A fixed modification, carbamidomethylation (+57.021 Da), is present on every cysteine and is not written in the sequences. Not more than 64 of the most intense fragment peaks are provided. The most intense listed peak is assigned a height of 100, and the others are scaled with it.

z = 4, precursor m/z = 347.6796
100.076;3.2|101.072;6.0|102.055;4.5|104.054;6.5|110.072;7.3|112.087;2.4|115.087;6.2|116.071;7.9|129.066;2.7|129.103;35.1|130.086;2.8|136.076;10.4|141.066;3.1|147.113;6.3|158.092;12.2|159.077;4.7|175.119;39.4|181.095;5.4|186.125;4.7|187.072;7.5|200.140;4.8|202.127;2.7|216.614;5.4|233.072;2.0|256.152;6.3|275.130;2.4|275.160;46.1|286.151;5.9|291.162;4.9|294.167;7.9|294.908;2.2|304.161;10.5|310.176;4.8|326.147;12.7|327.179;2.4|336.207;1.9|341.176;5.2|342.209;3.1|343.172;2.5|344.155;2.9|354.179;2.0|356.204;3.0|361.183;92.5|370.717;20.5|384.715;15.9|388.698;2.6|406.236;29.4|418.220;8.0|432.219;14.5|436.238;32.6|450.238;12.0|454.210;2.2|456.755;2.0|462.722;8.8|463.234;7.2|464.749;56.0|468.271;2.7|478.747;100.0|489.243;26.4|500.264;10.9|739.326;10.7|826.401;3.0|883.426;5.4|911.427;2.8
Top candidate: GGR[Dimethyl]GGGR[Dimethyl]GGMGAGER
Assignment confidence: likely
Precursor neutral mass: 1386.689 Da
Ion assignments: 101.07 is int(GA-CO), 102.06 is imm. E, 104.05 is imm. M, 112.09 is imm. R-NH3, 129.07 is int(GA), 158.09 is y1-NH3, 159.08 is int(GE-CO), 175.12 is y1, 181.10 is y3 2+, 187.07 is int(GE), 216.61 is y4 2+, 286.15 is y2-H2O, 304.16 is y2, 343.17 is y3-H2O, 344.16 is y3-NH3, 356.20 is b4, 361.18 is y3, 384.72 is b9 2+, 432.22 is y4, 450.24 is b10 2+, 463.23 is precursor 3+, 478.75 is b11 2+, 489.24 is y5

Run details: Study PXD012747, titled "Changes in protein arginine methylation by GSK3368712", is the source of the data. organism=Homo sapiens. Proteolytic enzyme: trypsin. MS/MS fragmentation: HCD.